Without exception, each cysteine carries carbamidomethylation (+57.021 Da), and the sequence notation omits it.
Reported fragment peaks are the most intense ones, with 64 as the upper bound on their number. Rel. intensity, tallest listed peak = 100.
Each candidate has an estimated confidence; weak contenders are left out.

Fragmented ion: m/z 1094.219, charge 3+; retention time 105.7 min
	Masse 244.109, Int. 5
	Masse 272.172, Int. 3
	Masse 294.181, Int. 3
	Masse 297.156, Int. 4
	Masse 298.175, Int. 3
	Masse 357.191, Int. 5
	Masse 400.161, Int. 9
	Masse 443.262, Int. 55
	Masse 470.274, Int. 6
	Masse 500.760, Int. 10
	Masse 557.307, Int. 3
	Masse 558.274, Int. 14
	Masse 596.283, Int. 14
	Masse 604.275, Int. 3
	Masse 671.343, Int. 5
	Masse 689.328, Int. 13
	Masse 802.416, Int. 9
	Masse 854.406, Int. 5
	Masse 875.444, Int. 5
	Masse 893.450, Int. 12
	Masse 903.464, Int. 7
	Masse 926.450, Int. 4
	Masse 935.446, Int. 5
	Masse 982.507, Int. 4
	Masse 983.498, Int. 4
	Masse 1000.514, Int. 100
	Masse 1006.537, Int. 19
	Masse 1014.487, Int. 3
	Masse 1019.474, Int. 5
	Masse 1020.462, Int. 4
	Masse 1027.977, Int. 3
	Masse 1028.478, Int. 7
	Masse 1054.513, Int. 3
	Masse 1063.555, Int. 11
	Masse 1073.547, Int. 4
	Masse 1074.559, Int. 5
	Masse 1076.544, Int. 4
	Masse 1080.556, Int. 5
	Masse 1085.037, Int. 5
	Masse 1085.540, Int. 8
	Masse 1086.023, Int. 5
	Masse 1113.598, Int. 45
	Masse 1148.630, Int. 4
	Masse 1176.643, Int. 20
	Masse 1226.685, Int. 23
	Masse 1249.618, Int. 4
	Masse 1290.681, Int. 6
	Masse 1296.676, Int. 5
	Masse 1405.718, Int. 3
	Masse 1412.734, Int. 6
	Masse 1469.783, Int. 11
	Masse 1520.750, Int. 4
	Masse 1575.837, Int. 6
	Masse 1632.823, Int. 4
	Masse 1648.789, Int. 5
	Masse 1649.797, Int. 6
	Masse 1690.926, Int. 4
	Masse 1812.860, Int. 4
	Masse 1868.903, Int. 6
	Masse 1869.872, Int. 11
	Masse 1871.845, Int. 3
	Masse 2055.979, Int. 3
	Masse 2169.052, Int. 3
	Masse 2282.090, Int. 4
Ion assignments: 443.26 [y4] | 689.33 [y6] | 802.42 [y7] | 903.46 [y8] | 1000.51 [y9] | 500.76 [y9^2+] | 1113.60 [y10] | 557.31 [y10^2+] | 1226.69 [y11] | 1469.78 [y13] | 1632.82 [y14] | 400.16 [b3] | 596.28 [b5] | 893.45 [b8] | 1006.54 [b9] | 1063.56 [b10] | 1176.64 [b11] | 1290.68 [b12] | 1648.79 [b15] | 1868.90 [b17] | 1027.98 [b18^2+] | 1296.68 [b23^2+] | 982.51 [y9-18] | 983.50 [y9-17] | 875.44 [b8-18] | 1019.47 [b18-17^2+] | 244.11 [internal GW] | 294.18 [internal PVP] | 297.16 [internal PAQ] | 298.18 [internal PSI] | 357.19 [internal GWI] | 470.27 [internal GWIL] | 1028.48 [b18^2+ isotope] | 1649.80 [b15 isotope]
Shortlist: {"DFHPVPSIIGINNDEYGWILPTIMDPAQK": 0.99}
Protein match: Pyrethroid hydrolase Ces2e (Ces2e, Q8BK48); Protein positions: 331-359; Organism: Mus musculus; Observed mass: 3279.635 Da

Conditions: The sample under study is from Mus musculus. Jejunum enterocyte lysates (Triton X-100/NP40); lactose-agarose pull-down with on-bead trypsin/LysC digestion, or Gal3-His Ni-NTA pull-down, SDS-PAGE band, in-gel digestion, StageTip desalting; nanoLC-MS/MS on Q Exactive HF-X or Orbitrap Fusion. Sample conditions: strain: C57BL/6; material: jejunum enterocytes. The protease here was trypsin. The fragmentation method was HCD.